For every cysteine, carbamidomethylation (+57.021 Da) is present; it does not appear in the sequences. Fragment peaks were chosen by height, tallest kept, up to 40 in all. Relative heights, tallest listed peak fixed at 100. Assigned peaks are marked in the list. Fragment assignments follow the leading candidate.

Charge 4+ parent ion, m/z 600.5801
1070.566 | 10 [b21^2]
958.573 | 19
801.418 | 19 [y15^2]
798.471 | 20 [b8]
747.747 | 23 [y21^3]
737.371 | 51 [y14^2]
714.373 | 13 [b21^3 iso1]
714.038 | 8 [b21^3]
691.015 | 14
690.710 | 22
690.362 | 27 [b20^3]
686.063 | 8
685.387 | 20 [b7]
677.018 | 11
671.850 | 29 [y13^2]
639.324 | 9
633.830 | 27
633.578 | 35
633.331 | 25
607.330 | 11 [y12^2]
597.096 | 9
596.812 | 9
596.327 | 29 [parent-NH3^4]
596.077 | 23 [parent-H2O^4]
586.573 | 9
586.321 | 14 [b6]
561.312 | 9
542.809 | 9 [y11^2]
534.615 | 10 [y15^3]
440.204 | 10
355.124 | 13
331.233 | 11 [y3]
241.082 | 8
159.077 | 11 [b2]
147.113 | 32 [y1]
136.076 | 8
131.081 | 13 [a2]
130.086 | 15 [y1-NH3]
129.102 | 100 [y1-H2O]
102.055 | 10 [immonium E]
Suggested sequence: GTGEKLVIKMEESRPGAVADALK (almost certain, 99%)
Mods: none; Mass error: +1.0 ppm; Intensity explained: 67%; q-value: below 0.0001

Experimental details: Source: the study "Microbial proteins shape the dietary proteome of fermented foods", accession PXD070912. Conditions of this sample: material: tempeh; extract: SDS lysate, S-Trap tryptic peptides. The peptides result from digestion with trypsin. Spectra were acquired by HCD fragmentation; the instrument was Orbitrap Exploris 480.